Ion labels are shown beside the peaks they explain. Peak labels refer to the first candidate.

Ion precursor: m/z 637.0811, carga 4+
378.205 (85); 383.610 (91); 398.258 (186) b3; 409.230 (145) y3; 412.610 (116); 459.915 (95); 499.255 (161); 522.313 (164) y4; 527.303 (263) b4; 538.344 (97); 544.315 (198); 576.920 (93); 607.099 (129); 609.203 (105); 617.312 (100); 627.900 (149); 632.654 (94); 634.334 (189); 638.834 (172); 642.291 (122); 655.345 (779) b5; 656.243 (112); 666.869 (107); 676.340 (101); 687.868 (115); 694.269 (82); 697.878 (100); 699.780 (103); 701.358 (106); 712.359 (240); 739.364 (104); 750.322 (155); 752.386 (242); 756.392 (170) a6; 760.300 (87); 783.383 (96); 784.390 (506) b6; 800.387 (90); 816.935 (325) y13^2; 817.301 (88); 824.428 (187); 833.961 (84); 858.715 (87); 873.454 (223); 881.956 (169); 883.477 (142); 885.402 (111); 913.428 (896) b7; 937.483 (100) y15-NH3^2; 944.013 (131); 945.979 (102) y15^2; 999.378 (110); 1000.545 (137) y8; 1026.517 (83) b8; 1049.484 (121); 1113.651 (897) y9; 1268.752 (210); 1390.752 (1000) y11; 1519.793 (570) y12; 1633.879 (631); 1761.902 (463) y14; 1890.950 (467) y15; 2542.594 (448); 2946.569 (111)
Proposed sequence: RLQEQEELENYIEHVLLHRP
ID confidence: 0.99
PTMs: none
Error: -5.2 ppm
Backbone bonds with an ion: 11 of 19
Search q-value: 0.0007

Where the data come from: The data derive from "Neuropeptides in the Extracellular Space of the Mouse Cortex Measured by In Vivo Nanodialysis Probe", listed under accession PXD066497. This sample is of Mus musculus origin. The peptides were analyzed without enzymatic digestion. Data acquired on timsTOF Pro.